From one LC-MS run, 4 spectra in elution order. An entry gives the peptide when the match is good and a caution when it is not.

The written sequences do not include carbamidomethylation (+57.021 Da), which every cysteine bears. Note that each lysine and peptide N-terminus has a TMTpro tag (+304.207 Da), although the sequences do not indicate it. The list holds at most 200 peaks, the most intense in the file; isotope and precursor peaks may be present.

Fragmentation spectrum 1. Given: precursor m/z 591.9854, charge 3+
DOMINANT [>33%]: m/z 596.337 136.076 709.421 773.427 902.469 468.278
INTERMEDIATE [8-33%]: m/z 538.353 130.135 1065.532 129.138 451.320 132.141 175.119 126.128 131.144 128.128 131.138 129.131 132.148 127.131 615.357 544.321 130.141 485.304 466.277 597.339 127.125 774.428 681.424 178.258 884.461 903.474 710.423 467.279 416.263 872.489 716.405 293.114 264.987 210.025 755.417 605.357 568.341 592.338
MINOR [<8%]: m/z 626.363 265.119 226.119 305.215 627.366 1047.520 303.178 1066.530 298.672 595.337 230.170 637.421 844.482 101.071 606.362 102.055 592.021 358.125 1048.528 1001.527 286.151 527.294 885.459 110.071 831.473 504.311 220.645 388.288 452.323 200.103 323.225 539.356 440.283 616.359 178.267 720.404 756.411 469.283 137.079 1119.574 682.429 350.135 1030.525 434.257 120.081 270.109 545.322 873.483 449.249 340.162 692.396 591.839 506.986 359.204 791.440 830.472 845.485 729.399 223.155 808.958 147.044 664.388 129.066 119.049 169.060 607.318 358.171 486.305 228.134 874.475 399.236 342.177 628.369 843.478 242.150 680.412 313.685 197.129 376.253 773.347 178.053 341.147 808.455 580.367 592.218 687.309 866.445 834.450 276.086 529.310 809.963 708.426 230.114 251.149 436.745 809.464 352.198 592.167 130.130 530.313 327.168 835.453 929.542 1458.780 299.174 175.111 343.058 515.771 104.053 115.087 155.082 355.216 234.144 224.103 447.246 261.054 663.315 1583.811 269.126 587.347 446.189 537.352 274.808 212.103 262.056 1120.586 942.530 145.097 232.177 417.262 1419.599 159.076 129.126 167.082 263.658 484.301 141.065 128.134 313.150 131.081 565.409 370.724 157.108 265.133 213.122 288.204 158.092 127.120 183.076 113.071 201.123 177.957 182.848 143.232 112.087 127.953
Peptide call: none found

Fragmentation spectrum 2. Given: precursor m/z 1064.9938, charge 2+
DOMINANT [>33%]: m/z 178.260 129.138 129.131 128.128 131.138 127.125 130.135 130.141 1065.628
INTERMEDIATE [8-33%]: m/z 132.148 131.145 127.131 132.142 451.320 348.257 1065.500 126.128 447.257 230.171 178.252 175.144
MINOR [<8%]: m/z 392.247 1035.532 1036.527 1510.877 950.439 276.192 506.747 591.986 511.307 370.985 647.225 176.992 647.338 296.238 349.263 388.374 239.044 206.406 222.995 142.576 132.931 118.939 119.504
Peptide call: no peptide assigned

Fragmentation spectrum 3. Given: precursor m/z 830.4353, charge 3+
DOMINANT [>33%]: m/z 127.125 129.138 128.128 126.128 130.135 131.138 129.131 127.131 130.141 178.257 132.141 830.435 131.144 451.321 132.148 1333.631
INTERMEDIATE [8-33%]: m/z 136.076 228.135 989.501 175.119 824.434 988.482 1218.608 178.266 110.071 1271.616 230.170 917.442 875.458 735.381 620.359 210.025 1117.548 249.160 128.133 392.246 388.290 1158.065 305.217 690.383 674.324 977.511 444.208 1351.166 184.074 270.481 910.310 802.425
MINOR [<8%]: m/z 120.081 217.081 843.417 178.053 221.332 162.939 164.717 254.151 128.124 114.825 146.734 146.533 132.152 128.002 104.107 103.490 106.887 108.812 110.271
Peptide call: unknown

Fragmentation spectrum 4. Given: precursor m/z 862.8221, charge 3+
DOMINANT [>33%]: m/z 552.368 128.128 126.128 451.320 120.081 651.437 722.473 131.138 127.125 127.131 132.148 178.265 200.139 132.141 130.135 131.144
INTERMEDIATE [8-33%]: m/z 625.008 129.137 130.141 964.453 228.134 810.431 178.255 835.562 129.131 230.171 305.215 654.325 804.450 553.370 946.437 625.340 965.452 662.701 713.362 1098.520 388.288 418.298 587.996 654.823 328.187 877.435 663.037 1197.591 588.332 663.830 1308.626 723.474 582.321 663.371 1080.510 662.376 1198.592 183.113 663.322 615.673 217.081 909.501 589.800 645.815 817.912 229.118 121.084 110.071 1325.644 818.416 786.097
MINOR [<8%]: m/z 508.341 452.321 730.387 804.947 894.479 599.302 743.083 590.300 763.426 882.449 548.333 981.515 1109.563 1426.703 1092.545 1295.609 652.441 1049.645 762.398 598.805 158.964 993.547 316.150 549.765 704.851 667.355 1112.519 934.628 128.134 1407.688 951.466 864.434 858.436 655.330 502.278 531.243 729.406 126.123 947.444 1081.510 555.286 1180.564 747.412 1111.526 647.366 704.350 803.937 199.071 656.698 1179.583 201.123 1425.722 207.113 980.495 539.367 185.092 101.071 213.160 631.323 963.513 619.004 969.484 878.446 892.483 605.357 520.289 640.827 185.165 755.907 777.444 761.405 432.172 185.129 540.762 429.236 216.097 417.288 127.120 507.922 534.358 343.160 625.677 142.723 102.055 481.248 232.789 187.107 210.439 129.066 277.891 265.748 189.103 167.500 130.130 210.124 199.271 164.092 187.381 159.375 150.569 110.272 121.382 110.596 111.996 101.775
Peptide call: unknown

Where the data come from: The sample was obtained from Mus musculus. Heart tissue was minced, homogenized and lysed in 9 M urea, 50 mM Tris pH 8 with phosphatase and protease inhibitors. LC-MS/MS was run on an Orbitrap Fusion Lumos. enzyme=trypsin. Which instrument and fragmentation? Orbitrap Fusion Lumos and HCD.